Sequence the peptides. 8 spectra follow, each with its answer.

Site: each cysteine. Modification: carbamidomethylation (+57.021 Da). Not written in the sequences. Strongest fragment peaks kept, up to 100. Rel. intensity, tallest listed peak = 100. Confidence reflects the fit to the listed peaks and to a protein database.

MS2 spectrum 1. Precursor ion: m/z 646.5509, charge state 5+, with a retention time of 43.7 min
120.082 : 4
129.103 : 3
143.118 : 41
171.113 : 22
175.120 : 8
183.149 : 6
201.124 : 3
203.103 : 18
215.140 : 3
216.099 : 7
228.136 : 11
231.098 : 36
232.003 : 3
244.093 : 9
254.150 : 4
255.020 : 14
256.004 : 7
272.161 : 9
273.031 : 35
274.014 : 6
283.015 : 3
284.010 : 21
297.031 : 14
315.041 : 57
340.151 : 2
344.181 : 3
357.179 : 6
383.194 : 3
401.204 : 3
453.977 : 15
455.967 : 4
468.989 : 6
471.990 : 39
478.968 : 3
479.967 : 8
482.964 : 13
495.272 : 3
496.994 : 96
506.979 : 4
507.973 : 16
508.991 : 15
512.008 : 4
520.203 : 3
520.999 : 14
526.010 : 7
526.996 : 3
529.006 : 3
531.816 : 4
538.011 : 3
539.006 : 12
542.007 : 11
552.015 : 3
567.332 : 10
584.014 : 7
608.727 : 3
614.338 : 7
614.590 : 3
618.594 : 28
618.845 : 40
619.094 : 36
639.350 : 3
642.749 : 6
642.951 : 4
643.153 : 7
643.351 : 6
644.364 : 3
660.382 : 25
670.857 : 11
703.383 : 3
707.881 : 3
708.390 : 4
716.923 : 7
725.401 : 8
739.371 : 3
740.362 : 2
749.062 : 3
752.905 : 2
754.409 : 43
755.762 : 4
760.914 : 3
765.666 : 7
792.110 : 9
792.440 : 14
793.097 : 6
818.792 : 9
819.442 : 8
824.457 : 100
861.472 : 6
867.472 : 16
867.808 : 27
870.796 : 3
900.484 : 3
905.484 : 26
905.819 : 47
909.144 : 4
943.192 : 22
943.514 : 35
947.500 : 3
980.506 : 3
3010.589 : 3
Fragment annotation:
y1: 175.12
y9++: 531.82
y10++: 567.33
y12++: 660.38
y13++: 716.92
y17+++: 644.36
y19+++: 725.40
y20+++: 754.41
y21+++: 792.11
y22+++: 824.46
y23+++: 867.47
y24+++: 905.48
b2: 171.11
b3: 272.16
b4: 401.20
b3-H2O: 254.15
b4-H2O: 383.19
b7-H2O: 739.37
a2: 143.12
precursor-H2O^5: 642.75
precursor-NH3^5: 642.95
int(VGA): 228.14
int(TEL): 344.18
int(ELN): 357.18
precursor-NH3^5 M+1: 643.15
precursor-NH3^5 M+2: 643.35
y21+++ M+1: 792.44
y23+++ M+1: 867.81
y24+++ M+1: 905.82
Putative peptide: AVTELNEPLSNEDRNLLSVAYKNVVGARR as its M+1 isotope
Posterior probability: 90%
Other contenders: none

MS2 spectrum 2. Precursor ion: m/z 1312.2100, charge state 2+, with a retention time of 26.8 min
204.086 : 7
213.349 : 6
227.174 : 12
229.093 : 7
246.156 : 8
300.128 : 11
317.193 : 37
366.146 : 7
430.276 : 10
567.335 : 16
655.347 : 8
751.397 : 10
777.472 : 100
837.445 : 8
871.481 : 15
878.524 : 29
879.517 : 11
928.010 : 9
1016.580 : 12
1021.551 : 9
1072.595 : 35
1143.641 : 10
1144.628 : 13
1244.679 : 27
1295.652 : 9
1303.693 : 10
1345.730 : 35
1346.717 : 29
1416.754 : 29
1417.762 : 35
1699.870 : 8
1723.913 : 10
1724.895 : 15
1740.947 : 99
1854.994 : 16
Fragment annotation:
y2: 246.16
y3: 317.19
y4: 430.28
y5: 567.34
y7: 777.47
y8: 878.52
y10: 1072.60
y11: 1143.64
y12: 1244.68
y13: 1345.73
y14: 1416.75
y17: 1740.95
y18: 1854.99
y18++: 928.01
b2: 227.17
y17-NH3: 1723.91
b7-NH3: 751.40
int(NN): 229.09
int(NNA): 300.13
y14 M+1: 1417.76
Putative peptide: LLLENNANPNLATTAGHTPLHIAAR as its M+1 isotope
Posterior probability: 90%
Other contenders: none

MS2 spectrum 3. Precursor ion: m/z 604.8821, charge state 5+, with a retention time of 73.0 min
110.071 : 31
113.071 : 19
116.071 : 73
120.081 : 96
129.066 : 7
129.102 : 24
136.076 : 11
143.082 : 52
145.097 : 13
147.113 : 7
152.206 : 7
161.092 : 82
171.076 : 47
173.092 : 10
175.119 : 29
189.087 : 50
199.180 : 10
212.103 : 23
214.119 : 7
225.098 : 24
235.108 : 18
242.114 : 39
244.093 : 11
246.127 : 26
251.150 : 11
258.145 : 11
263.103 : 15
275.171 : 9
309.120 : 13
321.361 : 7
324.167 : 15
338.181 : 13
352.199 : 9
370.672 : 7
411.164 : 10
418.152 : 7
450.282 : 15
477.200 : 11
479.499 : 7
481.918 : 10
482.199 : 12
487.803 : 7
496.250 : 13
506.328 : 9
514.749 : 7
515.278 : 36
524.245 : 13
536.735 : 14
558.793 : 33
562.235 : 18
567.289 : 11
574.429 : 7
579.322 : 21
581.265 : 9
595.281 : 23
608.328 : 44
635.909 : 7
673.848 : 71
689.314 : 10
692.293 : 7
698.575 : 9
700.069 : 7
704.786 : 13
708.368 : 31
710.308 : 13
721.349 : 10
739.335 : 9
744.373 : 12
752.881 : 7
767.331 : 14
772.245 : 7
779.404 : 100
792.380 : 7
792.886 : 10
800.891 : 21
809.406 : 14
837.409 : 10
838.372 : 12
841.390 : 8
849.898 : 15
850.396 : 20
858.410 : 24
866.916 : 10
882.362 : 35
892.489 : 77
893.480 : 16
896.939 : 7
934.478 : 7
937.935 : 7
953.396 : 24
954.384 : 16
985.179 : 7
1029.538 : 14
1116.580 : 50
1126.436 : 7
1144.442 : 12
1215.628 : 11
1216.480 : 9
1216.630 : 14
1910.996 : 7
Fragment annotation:
y1: 175.12
y3: 450.28
y4: 579.32
y5: 708.37
y6: 779.40
y7: 892.49
y8: 1029.54
y8++: 515.28
y9: 1116.58
y9++: 558.79
y10++: 608.33
y11++: 673.85
y13++: 809.41
b2: 189.09
b20+++: 710.31
y13-NH3++: 800.89
y14-NH3++: 858.41
b2-H2O: 171.08
b3-H2O: 242.11
b12-H2O++: 562.24
a2: 161.09
int(AG): 129.07
int(TA-CO): 145.10
int(TA): 173.09
int(SH): 225.10
int(DF-CO): 235.11
int(AGD): 244.09
int(HL): 251.15
int(DF): 263.10
int(VSH): 324.17
int(SHL): 338.18
int(THL): 352.20
int(GDTH): 411.16
int(AEEF): 477.20
immonium H: 110.07
immonium F: 120.08
Putative peptide: STAGDTHLGGEDFDN[Deamidated]RMVSHLAEEFKR
Posterior probability: 85%
Other contenders: STAGDTHLGGEDFDNR[Deamidated]MVSHLAEEFKR (10%)
Same sequence; the site is what is uncertain.

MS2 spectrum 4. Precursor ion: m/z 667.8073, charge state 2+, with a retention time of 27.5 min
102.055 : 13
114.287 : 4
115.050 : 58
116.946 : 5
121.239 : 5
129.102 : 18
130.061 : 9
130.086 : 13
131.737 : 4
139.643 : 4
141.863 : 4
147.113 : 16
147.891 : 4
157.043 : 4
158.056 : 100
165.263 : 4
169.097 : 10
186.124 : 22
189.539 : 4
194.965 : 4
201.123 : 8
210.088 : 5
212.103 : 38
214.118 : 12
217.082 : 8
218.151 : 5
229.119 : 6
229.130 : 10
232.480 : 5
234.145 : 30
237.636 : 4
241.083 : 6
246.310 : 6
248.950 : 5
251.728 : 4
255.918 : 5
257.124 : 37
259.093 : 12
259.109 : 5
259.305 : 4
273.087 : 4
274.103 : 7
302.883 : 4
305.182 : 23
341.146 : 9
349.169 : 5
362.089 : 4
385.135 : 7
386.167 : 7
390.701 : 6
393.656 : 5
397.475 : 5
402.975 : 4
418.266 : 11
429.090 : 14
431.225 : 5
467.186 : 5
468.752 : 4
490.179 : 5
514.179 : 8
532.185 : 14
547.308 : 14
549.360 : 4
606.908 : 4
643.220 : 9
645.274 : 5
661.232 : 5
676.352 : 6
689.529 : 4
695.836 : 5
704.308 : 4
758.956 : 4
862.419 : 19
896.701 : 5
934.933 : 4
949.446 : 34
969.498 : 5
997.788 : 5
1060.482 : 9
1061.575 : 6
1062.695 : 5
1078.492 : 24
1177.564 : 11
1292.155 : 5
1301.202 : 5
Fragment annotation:
y1: 147.11
y2: 234.15
y3: 305.18
y4: 418.27
y5: 547.31
y6: 676.35
y8: 862.42
y9: 949.45
y10: 1078.49
y11: 1177.56
b1: 158.06
b2: 257.12
b3: 386.17
y1-H2O: 129.10
y1-NH3: 130.09
y10-H2O: 1060.48
a1: 130.06
a2: 229.13
int(VE-CO): 201.12
int(ES): 217.08
int(VE): 229.12
int(EE-H2O): 241.08
int(EE): 259.09
int(ESG): 274.10
immonium E: 102.06
Putative peptide: [Carbamyl]-NVESGEEELASK
Posterior probability: 99%
Other contenders: none

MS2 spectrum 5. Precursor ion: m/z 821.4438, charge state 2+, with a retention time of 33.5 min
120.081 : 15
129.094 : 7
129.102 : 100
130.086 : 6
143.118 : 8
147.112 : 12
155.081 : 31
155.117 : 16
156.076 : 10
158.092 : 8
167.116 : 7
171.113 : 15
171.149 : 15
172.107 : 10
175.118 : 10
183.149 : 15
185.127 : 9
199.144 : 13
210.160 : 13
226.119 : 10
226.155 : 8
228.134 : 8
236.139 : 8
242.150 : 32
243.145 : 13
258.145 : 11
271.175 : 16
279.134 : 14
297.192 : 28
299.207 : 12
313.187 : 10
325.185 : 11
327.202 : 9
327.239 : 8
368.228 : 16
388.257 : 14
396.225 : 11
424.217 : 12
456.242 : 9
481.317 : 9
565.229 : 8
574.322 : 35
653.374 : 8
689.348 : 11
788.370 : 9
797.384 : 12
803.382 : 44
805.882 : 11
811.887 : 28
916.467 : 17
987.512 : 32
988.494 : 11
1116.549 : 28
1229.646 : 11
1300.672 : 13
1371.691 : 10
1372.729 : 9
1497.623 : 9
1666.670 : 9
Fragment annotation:
y1: 147.11
y3: 388.26
y5: 574.32
y6: 689.35
y7: 803.38
y8: 916.47
y9: 987.51
y10: 1116.55
y11: 1229.65
y12: 1300.67
y13: 1371.69
b1: 172.11
b2: 271.18
y1-H2O: 129.10
y1-NH3: 130.09
y2-NH3: 258.15
b3-NH3: 325.19
b4-NH3: 396.23
int(VAA): 242.15
Putative peptide: [Carbamyl]-KVAAIEALNDGELQK
Posterior probability: 99%
Other contenders: none

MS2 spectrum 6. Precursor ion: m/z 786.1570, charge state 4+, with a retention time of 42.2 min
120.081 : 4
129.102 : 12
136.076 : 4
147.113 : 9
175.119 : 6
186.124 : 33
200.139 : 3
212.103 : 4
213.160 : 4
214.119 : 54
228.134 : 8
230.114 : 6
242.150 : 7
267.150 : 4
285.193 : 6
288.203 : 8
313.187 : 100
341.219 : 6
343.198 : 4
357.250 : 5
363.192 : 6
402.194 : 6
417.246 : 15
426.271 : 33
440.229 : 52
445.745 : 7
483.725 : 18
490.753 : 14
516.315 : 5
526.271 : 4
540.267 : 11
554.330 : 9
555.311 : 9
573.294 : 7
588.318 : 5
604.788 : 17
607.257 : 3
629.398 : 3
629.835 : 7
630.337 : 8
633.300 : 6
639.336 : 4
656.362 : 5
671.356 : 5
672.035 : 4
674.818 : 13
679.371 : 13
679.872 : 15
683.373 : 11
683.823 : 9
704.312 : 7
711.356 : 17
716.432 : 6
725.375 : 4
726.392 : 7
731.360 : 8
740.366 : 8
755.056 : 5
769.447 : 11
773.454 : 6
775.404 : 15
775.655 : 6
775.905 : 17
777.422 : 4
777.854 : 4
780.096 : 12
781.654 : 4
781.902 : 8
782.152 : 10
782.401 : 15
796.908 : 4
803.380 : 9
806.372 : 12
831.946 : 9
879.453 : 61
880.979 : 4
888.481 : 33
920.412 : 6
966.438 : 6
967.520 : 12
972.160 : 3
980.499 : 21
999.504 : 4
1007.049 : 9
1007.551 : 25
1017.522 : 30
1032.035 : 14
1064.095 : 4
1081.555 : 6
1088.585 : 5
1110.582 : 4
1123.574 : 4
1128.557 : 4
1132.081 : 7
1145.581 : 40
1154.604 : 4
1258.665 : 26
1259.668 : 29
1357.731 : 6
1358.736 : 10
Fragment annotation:
y1: 147.11
y3: 357.25
y5: 588.32
y6: 725.38
y6++: 363.19
y7: 782.40
y8: 879.45
y8++: 440.23
y9: 980.50
y9++: 490.75
y13++: 711.36
y14++: 775.40
y15++: 831.95
y16++: 888.48
y18++: 967.52
y20++: 1088.59
y26+++: 972.16
b2: 228.13
b6: 704.31
b7: 803.38
b7++: 402.19
b8: 966.44
b8++: 483.73
b9++: 540.27
b10++: 604.79
b11++: 633.30
b12++: 683.82
b13++: 740.37
b14++: 796.91
b19++: 1081.56
b20++: 1132.08
b20+++: 755.06
y1-H2O: 129.10
b12-H2O++: 674.82
b13-H2O++: 731.36
b20-NH3++: 1123.57
a2: 200.14
precursor-H2O++++: 781.65
precursor-NH3++++: 781.90
immonium Y: 136.08
y14++ M+1: 775.91
precursor-NH3++++ M+1: 782.15
Putative peptide: [Carbamyl]-ALSDHHVYLEGTLLKPNMVTPGHACPIK
Posterior probability: 99%
Other contenders: none

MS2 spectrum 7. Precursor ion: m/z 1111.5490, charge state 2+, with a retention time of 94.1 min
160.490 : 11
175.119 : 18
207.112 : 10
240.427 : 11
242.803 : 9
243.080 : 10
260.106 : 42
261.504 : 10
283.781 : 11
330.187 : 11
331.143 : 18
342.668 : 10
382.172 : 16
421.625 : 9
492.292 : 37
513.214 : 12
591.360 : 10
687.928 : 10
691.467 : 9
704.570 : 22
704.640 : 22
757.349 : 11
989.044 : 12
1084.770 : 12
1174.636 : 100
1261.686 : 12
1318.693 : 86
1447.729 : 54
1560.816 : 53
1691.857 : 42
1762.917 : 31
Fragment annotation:
y1: 175.12
y4: 492.29
y5: 591.36
y10: 1174.64
y12: 1318.69
y13: 1447.73
y14: 1560.82
y15: 1691.86
b2: 260.11
b3: 331.14
b2-NH3: 243.08
b5-NH3: 513.21
Putative peptide: MQAQAMLEGSPQLNMVGLFR as its M+1 isotope
Posterior probability: 90%
Other contenders: none

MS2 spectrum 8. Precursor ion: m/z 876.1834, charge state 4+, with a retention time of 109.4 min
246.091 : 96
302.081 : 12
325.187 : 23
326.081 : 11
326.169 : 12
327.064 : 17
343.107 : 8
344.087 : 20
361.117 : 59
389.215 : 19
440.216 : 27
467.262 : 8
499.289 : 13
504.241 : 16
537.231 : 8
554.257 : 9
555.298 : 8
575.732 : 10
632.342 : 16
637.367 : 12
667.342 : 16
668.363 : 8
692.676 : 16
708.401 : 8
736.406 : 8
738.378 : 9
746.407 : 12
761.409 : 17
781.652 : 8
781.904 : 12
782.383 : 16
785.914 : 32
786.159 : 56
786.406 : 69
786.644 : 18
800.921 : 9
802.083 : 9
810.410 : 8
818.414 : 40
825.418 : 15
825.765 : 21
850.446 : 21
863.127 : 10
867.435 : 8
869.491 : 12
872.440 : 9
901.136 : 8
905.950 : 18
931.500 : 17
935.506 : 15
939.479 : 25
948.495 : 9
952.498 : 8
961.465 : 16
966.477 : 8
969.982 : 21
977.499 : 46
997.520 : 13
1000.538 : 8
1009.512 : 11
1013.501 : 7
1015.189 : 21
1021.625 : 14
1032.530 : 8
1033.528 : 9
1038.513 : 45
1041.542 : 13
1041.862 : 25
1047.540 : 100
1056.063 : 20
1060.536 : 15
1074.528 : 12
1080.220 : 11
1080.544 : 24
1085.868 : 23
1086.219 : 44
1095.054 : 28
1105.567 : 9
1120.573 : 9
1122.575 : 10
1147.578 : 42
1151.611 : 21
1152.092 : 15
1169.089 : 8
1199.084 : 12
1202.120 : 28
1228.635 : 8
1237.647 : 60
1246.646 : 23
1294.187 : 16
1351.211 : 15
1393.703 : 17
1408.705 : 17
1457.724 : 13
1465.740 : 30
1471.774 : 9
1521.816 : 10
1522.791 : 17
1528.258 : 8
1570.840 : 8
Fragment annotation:
y3: 389.22
y4: 504.24
y5: 632.34
y6: 818.41
y7: 931.50
y8: 1060.54
y9: 1147.58
y10: 1246.65
y11: 1393.70
y12: 1521.82
y12++: 761.41
y15++: 905.95
y16++: 969.98
y17++: 1038.51
y17+++: 692.68
y18++: 1095.05
y19++: 1151.61
y20++: 1202.12
y21++: 1237.65
y21+++: 825.42
y22++: 1294.19
y22+++: 863.13
y23++: 1351.21
y23+++: 901.14
y24++: 1408.71
y24+++: 939.48
y25++: 1465.74
y25+++: 977.50
y26+++: 1015.19
y27+++: 1047.54
y28+++: 1085.87
b2: 246.09
b3: 361.12
y10-H2O: 1228.64
y13-NH3++: 810.41
y16-NH3++: 961.47
b3-H2O: 343.11
b3-NH3: 344.09
int(PLN): 325.19
int(DPL): 326.17
int(DPLN): 440.22
int(PLNDN): 554.26
int(PLNDNI): 667.34
Putative peptide: NMDPLNDNIATLLHQSSDKFVSELWKDVDR as its M+1 isotope
Posterior probability: 85%
Other contenders: something else (15%)

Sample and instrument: Organism(s): Homo sapiens. Cleavage enzyme: trypsin. Frag. method: HCD.